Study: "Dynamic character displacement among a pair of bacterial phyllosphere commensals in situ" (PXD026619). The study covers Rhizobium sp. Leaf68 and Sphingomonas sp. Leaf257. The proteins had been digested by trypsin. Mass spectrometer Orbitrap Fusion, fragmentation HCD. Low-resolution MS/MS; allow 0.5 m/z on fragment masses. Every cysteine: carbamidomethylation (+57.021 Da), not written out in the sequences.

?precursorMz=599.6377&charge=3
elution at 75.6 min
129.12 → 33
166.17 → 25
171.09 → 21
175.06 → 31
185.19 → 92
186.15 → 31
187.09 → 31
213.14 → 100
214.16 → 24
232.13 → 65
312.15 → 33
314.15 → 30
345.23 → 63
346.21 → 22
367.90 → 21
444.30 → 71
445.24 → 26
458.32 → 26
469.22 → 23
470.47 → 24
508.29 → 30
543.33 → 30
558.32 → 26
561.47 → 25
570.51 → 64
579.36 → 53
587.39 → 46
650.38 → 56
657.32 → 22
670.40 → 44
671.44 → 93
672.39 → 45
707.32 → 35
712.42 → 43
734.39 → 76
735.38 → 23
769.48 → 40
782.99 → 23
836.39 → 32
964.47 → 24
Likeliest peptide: HGIAEAAGEQVM(+15.99)ELVAR
ID confidence: 0.99
PTMs: oxidation on M12
Formula: C75H125N23O26S
Source protein: Dihydroxy-acid dehydratase (ilvD, A0A147J3K6)
Position in protein: 234-250
Neutral mass: 1795.891 Da
Identified fragments: y(1)+ at 175.06, y(3)+ at 345.23, y(6)++ at 367.90, y(4)+ at 458.32, b(5)+ at 508.29, b(6)+ at 579.36, y(5)+ at 587.39, b(7)+ at 650.38, b(13)++ at 670.40, b(8)+ at 707.32, y(6)+ at 734.39, y(6)+ iso1 at 735.38, b(9)+ at 836.39, b(10)+ at 964.47